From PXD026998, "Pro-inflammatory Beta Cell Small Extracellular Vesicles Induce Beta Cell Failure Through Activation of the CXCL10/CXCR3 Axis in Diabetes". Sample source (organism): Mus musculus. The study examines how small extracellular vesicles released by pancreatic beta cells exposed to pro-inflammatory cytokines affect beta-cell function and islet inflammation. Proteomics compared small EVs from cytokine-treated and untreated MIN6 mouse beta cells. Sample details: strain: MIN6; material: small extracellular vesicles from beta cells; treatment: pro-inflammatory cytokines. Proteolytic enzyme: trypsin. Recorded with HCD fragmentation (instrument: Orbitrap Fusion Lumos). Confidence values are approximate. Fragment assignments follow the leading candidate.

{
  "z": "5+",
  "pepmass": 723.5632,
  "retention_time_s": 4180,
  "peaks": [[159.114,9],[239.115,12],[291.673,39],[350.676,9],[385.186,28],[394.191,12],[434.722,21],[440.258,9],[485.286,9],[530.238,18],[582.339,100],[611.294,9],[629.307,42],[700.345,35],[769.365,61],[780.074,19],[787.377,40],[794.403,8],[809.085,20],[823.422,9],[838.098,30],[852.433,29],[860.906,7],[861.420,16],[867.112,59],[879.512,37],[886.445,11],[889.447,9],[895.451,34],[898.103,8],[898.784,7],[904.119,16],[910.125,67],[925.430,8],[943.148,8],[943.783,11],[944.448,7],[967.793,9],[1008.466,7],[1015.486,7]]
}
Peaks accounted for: y6 (582.34); y27(3+) (910.13); b8-H2O (769.37); y26(3+) (867.11); b6 (629.31); b8 (787.38); y6(2+) (291.67); y9 (879.51); b7 (700.35); y25(3+) (838.10); b8-H2O(2+) (385.19); b9-H2O(2+) (434.72); y24(3+) (809.09); y23(3+) (780.07); b5 (530.24); b2 (239.12); b8(2+) (394.19); b9 (886.45); y9(2+) (440.26); y5 (485.29); b6-H2O (611.29); b7(2+) (350.68); y28(3+) (943.15); b10 (1015.49)
Top hit: HTFSGVASVESSSGEAFHVGKTPIVGQPSIPGGPVR, carrying a calcium ion in place of two protons (+37.947 Da) at an undetermined site [40%]
Precursor neutral mass: 3612.780 Da